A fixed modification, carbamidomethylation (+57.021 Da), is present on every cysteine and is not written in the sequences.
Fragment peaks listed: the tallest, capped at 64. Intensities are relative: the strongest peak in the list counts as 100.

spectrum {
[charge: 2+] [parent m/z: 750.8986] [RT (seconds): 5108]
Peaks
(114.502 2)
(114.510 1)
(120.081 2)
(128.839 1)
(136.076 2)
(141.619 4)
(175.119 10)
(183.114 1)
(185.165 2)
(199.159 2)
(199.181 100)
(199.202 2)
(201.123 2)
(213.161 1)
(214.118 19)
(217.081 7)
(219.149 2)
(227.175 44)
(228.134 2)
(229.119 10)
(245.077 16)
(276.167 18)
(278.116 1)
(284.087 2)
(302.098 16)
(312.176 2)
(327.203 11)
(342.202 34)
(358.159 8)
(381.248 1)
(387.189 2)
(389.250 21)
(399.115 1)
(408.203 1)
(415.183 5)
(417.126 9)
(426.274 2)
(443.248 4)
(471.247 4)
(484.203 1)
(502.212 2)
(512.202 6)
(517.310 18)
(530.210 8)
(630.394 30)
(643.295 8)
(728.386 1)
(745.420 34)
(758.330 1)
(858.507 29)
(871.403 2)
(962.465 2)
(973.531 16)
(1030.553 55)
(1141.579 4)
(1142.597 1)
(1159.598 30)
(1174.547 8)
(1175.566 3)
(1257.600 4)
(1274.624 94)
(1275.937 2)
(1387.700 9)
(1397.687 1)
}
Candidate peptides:
1. ILDEGDLDLQLTR	0.99
Formula: C64H109N17O24
Error: -0.3 ppm
Share of listed intensity explained: 86%
Backbone bonds with an ion: 12 of 12
Neutral mass: 1499.783 Da
Matched peaks: y1 +R (175.12) | y2 +T (276.17) | y3 +L (389.25) | y4 +Q (517.31) | y5 +L (630.39) | y6 +D (745.42) | y7 +L (858.51) | y8 +D (973.53) | y9 +G (1030.55) | y10 +E (1159.60) | y11 +D (1274.62) | y12 +L (1387.70) | b2 +IL (227.18) | b3 +D (342.20) | b4 +E (471.25) | b6 +GD (643.30) | b8 +LD (871.40) | y10-H2O (1141.58) | y11-NH3 (1257.60) | a2 (199.18) | a4 (443.25) | internal-LD-CO (201.12) | internal-DE-CO (217.08) | internal-LD (229.12) | internal-DE (245.08) | internal-DEG-H2O (284.09) | internal-DEG (302.10) | internal-LDE (358.16) | internal-LDEG (415.18) | internal-DEGD (417.13)
Likely co-fragmented peptide: VNIVINYDM(+15.99)PDSADTYLHR (3+), giving b2 (214.12) | y2 (312.18) | b3 (327.20) | b4 (426.27) | y8 (962.47) | y10 (1174.55)

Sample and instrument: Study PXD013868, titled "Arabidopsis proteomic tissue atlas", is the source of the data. Derived from Arabidopsis thaliana. Conditions of this sample: strain: Columbia-0; genotype: wild type. Proteolytic enzyme: trypsin. These are HCD spectra acquired on Q Exactive HF.